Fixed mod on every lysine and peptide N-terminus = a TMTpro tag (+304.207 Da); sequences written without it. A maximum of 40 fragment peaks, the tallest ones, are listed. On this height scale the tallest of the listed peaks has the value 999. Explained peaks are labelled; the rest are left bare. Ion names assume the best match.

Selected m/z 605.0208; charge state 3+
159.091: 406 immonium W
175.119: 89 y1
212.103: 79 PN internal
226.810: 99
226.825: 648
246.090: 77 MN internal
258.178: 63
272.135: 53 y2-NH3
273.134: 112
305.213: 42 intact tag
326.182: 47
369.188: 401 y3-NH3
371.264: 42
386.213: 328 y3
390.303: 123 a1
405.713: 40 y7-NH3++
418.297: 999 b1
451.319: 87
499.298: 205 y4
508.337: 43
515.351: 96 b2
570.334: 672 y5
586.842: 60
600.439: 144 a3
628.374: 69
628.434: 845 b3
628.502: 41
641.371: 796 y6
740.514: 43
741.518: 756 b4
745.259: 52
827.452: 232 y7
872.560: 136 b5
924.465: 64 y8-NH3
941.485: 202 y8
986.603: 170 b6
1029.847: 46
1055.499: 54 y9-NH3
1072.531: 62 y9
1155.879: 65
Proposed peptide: LPILMNWAALPNR
Estimated confidence: moderate
Alternatives: IPILMNWAALPNR [very low]
Leucine and isoleucine cannot be told apart here.
Neutral mass: 1812.041 Da

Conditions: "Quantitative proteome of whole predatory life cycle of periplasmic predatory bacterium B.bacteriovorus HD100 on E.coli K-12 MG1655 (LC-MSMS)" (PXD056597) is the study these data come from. Organism of origin: Bdellovibrio bacteriovorus HD100. The sample: strain: HD100 and K-12 MG1655; material: cell pellet; genotype: wild type; medium: Ca/HEPES buffer. Enzyme used for proteolysis: trypsin. For these measurements the instrument was Orbitrap Fusion Lumos.